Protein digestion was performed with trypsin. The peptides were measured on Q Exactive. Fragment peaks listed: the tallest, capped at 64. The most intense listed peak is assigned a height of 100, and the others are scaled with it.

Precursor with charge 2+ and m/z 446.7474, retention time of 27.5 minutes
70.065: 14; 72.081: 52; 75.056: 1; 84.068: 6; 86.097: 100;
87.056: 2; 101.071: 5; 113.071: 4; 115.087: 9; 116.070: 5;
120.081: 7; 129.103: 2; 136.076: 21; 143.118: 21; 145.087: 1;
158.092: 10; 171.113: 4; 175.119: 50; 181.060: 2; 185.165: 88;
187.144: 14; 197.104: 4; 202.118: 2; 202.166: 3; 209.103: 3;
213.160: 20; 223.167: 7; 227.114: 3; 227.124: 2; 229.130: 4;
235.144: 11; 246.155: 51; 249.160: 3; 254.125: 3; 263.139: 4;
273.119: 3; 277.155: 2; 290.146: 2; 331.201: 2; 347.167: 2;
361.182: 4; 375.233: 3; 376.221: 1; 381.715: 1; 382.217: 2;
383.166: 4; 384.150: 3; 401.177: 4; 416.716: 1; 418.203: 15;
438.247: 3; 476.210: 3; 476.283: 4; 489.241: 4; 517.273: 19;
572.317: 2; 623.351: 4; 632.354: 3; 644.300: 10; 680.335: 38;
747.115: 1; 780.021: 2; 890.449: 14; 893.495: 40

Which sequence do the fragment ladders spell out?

From precursor m/z 446.7474 and charge 2+, the neutral mass comes to 891.480 Da.

In the y series, reading runs from the C-terminus and begins at water plus a proton (19.018):
y1 175.119: +156.101 = R
y2 290.146: +115.027 = D
y3 418.203: +128.057 = Q
y4 517.273: +99.070 = V
y5 680.335: +163.062 = Y
MH+ exceeds the last y ion by 212.15, corresponding to a gap that fits L/I + V (order open)

b series, N-terminal end first, starting from the mass of a proton (1.007):
b2 213.160: +212.153 = a gap that fits L/I + V (order open)
b3 376.221: +163.061 = Y

That gives <212.153>YVQDR; these steps do not settle the rest.

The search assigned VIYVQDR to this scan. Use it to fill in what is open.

212.153: VI, 212.152 by calculation
The peptide's calculated mass is 891.481 Da.

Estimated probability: 99%
Identified fragments: imm. V at 72.081; imm. L/I at 86.097; imm. Q at 101.071; imm. Y at 136.076; y1-NH3 at 158.092; y1 at 175.119; a2 at 185.165; b2 at 213.160; int YV-CO at 235.144; int IY-CO at 249.160; int YV at 263.139; y2-NH3 at 273.119; int IY at 277.155; y2 at 290.146; b3 at 376.221; y3-NH3 at 401.177; y3 at 418.203; y4 at 517.273; y5 at 680.335